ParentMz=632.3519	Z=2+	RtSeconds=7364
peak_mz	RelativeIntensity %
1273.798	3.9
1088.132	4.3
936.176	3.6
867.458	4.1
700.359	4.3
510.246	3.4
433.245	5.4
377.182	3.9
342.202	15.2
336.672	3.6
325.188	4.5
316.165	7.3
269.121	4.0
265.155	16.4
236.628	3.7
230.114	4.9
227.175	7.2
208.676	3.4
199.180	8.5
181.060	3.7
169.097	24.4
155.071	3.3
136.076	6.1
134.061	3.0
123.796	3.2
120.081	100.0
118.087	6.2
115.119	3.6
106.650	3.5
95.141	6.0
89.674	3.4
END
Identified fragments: {"120.081": "imm. F", "169.097": "internal PA", "265.155": "y2", "342.202": "b3", "199.180": "a2", "316.165": "internal FPA", "227.175": "b2", "118.087": "y1", "433.245": "y4", "230.114": "internal TQ", "377.182": "internal TQF"}
Candidate sequences:
1) LIDLTQFPAFV (prob. 0.99)
Calculated mass: 1262.6911 Da
Intensity explained: 72%
Bonds covered: 5 of 10
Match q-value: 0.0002
Observed mass: 1262.689 Da
Peptide ends: one end was not made by the enzyme

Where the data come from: Sample source (organism): Saccharomyces cerevisiae. Sample conditions: medium: YPD. Digestion was done with trypsin. Recorded on Q Exactive HF.